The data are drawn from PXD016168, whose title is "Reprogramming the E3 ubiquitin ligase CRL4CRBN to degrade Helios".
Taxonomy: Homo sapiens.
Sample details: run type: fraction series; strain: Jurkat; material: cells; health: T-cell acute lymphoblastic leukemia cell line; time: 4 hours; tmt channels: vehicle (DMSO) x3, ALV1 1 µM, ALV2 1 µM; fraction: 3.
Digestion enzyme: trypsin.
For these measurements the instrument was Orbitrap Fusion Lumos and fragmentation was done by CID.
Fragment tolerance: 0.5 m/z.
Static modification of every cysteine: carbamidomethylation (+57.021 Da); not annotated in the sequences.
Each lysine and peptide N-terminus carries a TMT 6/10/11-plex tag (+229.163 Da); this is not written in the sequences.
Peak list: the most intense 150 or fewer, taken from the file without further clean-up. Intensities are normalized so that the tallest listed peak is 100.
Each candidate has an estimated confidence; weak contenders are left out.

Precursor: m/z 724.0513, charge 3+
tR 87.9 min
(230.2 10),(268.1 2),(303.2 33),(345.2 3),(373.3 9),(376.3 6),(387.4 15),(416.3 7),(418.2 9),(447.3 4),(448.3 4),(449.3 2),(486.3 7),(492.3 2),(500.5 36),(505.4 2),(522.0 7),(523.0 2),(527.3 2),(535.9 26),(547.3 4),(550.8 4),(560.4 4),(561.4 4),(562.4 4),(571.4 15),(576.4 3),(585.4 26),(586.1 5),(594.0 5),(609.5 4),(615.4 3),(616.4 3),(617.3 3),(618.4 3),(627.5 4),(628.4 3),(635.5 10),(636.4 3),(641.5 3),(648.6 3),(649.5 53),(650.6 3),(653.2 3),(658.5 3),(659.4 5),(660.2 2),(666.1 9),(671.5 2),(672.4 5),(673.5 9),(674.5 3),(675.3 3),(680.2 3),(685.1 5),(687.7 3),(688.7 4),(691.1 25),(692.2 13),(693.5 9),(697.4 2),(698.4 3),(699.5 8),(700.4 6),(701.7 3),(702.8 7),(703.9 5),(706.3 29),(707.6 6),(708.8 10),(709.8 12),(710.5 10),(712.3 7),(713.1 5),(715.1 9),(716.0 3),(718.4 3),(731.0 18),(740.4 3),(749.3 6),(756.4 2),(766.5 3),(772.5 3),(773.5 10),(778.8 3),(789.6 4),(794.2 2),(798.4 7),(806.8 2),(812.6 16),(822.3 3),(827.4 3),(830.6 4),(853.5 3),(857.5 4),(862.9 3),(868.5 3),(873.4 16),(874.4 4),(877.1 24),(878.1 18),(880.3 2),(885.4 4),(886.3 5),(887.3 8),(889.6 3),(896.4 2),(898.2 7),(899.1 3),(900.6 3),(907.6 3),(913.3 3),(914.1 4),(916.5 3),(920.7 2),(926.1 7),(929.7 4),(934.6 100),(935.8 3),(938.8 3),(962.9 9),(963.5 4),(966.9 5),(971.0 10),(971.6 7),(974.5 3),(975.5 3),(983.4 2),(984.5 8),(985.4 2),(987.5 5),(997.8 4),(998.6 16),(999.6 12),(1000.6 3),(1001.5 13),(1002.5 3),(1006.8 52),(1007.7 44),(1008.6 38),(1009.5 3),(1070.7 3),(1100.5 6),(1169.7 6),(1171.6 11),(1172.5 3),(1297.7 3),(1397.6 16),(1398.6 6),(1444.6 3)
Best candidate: WKPEAVQYYEDGAR
Est. probability: 0.99
Other contenders: none found
Modified residues: only the fixed ones
Formula: C94[13C]8H150N22[15N]2O28
Mass error: +2.8 ppm
Intensity explained: 41%
Residues whose order the peaks leave open: P3-E4
Ion assignments:
  303.2 y3
  418.2 y4
  547.3 y5
  710.5 y6
  873.4 y7
  1001.5 y8
  1100.5 y9
  550.8 y9++
  1171.6 y10
  1397.6 y12
  416.3 b1
  773.5 b2
  387.4 b2++
  500.5 b4++
  1070.7 b5
  535.9 b5++
  1169.7 b6
  585.4 b6++
  1297.7 b7
  649.5 b7++
  731.0 b8++
  812.6 b9++
  877.1 b10++
  934.6 b11++
  962.9 b12++
  998.6 b13++
  874.4 y7 M+1
  1002.5 y8 M+1
  1172.5 y10 M+1
  1398.6 y12 M+1